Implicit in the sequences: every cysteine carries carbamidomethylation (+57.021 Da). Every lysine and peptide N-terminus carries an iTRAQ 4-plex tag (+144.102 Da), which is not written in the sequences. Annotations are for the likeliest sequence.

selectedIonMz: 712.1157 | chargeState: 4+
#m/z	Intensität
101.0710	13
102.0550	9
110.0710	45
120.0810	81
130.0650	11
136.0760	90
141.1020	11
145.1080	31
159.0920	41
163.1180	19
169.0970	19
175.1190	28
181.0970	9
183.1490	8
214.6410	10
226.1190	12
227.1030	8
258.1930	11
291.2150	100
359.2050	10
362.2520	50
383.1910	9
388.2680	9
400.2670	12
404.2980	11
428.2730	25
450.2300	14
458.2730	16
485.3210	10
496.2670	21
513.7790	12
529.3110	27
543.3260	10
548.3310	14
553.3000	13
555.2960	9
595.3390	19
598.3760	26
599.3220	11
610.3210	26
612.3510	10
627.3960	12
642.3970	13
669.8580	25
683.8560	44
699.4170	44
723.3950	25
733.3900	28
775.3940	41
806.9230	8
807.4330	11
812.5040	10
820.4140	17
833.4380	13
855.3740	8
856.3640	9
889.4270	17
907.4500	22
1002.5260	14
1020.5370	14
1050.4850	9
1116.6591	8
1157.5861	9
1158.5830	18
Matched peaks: 291.22 [y(1)], 362.25 [y(2)], 548.33 [y(3)], 833.44 [y(6)], 553.30 [b(8)²⁺], 610.32 [b(9)²⁺], 683.86 [b(10)²⁺], 733.39 [b(11)²⁺], 806.92 [b(12)²⁺], 1158.58 [y(10)-H2O], 101.07 [Q immonium], 120.08 [F immonium], 159.09 [W immonium], 145.11 [whole tag]
Peptide: FGQIFRPDNFVFGQSGAGNNWAK
How sure: 90%
Modifications: only the fixed ones | Elemental formula: C126[13C]6H189N35[15N]2O34 | Monoisotopic mass: 2844.4340 Da | Explained intensity: 36% | Cleavages seen: 9 of 22 | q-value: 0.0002 | Measured neutral mass: 2844.434 Da | Cleavage: one end was not made by the enzyme | Order not shown by the fragments: F1-D8, G13-A17, G18-N20

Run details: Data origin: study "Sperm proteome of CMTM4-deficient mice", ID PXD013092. In terms of species, the sample is from Mus musculus. Sample details: material: sperm; itraq mix: Cmtm4 knockout and wild type. The protease used was trypsin. The peptides were measured on Q Exactive.